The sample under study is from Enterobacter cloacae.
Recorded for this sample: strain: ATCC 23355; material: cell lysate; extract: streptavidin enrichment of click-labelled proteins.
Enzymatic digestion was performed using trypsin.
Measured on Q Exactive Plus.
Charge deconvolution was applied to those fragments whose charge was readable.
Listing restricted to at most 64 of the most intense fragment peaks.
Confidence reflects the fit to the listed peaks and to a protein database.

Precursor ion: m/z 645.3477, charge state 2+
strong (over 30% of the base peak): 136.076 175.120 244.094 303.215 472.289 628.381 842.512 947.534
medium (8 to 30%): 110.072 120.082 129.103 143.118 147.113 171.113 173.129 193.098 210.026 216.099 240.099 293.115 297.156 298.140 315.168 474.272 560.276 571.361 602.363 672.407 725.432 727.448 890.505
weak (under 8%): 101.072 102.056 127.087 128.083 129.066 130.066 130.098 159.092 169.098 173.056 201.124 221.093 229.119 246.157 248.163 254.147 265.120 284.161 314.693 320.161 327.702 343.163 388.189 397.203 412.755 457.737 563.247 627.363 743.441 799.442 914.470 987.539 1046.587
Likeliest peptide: GDAVGYVPLDKR
Posterior probability: 99%
Calculated mass: 1288.6776 Da; Precursor error: +2.6 ppm; Intensity explained: 56%; Backbone bonds with an ion: 8 of 11; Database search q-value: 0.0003; From protein: DnaA regulatory inactivator Hda (hda, A0A443USA7); Location: 79-90; Neutral mass: 1288.681 Da
Fragment ions:
mz,ion
136.08,Y immonium
143.12,int AV-CO
171.11,int AV
173.06,b2
175.12,y1
193.10,int GY-CO
201.12,int LD-CO
216.10,a3
221.09,int GY
229.12,int LD
244.09,b3
303.22,y2
315.17,a4
320.16,int VGY
343.16,b4
474.27,y8++
563.25,b6
628.38,y5
727.45,y6
890.51,y7
947.53,y8